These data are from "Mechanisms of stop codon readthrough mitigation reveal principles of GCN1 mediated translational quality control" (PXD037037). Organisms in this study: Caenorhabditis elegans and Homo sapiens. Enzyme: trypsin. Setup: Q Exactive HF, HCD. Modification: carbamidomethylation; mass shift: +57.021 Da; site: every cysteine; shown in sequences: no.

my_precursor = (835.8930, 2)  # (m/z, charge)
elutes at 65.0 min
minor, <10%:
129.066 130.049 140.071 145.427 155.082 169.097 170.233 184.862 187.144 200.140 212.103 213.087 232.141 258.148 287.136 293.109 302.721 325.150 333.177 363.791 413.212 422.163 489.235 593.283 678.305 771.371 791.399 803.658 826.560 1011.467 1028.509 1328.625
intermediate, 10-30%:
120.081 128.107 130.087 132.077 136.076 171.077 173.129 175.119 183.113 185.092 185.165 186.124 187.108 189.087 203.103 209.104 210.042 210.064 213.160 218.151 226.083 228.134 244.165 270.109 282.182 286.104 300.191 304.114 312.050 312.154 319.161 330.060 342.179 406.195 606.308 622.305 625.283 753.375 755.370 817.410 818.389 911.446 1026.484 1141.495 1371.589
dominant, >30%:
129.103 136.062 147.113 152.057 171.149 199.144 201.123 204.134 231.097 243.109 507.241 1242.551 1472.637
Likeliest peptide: VVTETDDGTFVTSDGK
ID confidence: 99%
Close rivals: nothing close
PTMs: none | Chemical formula: C70H111N17O30 | Calculated mass: 1669.7683 Da | Share of listed intensity explained: 44% | Backbone bonds with an ion: 13 of 15 | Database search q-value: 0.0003 | Taxon: Caenorhabditis elegans
Peak assignments: {"147.113": "y1 +K", "204.134": "y2 +G", "319.161": "y3 +D", "406.195": "y4 +S", "507.241": "y5 +T", "606.308": "y6 +V", "753.375": "y7 +F", "911.446": "y9 +GT", "1026.484": "y10 +D", "1141.495": "y11 +D", "1242.551": "y12 +T", "1371.589": "y13 +E", "1472.637": "y14 +T", "199.144": "b2 +VV", "300.191": "b3 +T", "129.103": "y1-H2O", "130.087": "y1-NH3", "186.124": "y2-H2O", "187.108": "y2-NH3", "489.235": "y5-H2O", "282.182": "b3-H2O", "171.149": "a2", "286.104": "int(TSD-H2O)", "304.114": "int(TSD)", "120.081": "imm F"}